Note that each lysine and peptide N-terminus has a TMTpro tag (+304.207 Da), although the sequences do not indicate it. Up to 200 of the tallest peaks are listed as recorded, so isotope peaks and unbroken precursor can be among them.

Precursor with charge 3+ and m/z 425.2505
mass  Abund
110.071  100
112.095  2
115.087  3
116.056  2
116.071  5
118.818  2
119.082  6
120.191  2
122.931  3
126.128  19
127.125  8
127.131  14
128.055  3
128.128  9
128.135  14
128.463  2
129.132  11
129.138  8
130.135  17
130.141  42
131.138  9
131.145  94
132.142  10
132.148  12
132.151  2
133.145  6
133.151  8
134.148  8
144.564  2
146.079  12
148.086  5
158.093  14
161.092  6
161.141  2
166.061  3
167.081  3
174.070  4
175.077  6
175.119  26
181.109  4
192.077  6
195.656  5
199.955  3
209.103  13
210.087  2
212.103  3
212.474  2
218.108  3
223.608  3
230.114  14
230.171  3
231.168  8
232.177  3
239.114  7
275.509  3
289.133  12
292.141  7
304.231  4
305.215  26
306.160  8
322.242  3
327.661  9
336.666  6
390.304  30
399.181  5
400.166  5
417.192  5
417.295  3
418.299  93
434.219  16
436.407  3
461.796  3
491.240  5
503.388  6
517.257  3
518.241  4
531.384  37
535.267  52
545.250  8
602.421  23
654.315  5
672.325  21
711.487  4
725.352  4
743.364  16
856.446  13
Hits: {"IIAHTQMR": "firm, 99%"}
Error: -0.0 ppm
Bond coverage: 7 of 7
Precursor neutral mass: 1272.730 Da
Annotated peaks:
* 110.071 = immonium H
* 131.145 = reporter ion
* 418.299 = b1
* 535.267 = y4
* 130.141 = reporter ion
* 531.384 = b2
* 390.304 = a1
* 305.215 = tag ion
* 175.119 = y1
* 602.421 = b3
* 672.325 = y5
* 126.128 = reporter ion
* 130.135 = reporter ion
* 434.219 = y3
* 743.364 = y6
* 230.114 = int. TQ
* 158.093 = y1-NH3
* 127.131 = reporter ion
* 128.135 = reporter ion
* 209.103 = int. AH
* 856.446 = y7
* 132.148 = reporter ion
* 289.133 = y2-NH3
* 129.132 = reporter ion
* 132.142 = reporter ion
* 327.661 = y5-H2O^2
* 128.128 = reporter ion
* 131.138 = reporter ion
* 129.138 = reporter ion
* 306.160 = y2
* 127.125 = reporter ion
* 134.148 = reporter ion
* 133.151 = reporter ion
* 239.114 = int. HT
* 336.666 = y5^2
* 133.145 = reporter ion
* 503.388 = a2
* 654.315 = y5-H2O
* 417.192 = y3-NH3
* 518.241 = y4-NH3
* 725.352 = y6-H2O
* 181.109 = int. AH-CO
* 517.257 = y4-H2O
* 212.103 = int. TQ-H2O
* 132.151 = reporter ion

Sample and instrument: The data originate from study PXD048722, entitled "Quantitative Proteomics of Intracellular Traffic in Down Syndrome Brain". Taxon: Mus musculus. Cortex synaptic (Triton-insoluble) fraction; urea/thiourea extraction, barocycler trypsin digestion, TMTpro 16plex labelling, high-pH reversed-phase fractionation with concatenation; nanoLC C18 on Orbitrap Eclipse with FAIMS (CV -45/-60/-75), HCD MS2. The sample: strain: Ts65Dn x B6C3F1 offspring; material: cerebral cortex synaptic fraction; extract: Triton-insoluble synaptic fraction. Digestion: trypsin.